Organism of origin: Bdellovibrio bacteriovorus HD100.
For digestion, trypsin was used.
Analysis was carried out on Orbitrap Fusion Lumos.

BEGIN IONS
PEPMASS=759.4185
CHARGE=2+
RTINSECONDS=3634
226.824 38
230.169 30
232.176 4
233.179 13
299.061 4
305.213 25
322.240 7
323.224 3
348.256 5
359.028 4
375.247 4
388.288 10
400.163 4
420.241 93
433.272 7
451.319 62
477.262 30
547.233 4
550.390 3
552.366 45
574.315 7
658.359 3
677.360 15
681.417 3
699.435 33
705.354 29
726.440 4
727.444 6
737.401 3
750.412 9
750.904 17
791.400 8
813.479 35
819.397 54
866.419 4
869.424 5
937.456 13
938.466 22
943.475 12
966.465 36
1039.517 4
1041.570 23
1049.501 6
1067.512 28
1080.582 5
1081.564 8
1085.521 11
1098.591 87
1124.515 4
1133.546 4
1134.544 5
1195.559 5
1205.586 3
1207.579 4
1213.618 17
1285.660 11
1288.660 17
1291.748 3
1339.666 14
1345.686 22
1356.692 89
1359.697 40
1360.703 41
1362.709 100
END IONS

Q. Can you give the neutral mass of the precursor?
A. 1516.822 Da, i.e. (m/z − 1.00728) × 2.

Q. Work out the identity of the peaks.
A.
y(1): 451.319
y(2): 552.366
y(3): 699.435
y(4): 813.479
y(6): 1041.570
y(7): 1098.591
b(1): 420.241
b(2): 477.262
b(3): 574.315
b(4): 705.354
b(5): 819.397
b(6): 966.465
b(7): 1067.512
y(7)-18: 1080.582
y(7)-17: 1081.564
b(7)-18: 1049.501
a(4): 677.360
a(5): 791.400
a(6): 938.466
a(7): 1039.517
precursor-18^2: 750.412
precursor-17^2: 750.904
int. GPMN: 400.163
cleaved tag: 305.213

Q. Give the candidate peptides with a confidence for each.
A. [TMTpro]-DGPMNFTK[TMTpro] (confidence 99%)

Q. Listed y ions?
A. y1, y2, y3, y4, y6 and y7.

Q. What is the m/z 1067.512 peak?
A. The annotation at m/z 1067.512 is b(7), which stands for the first 7 residues (DGPMNFT), charge 1+.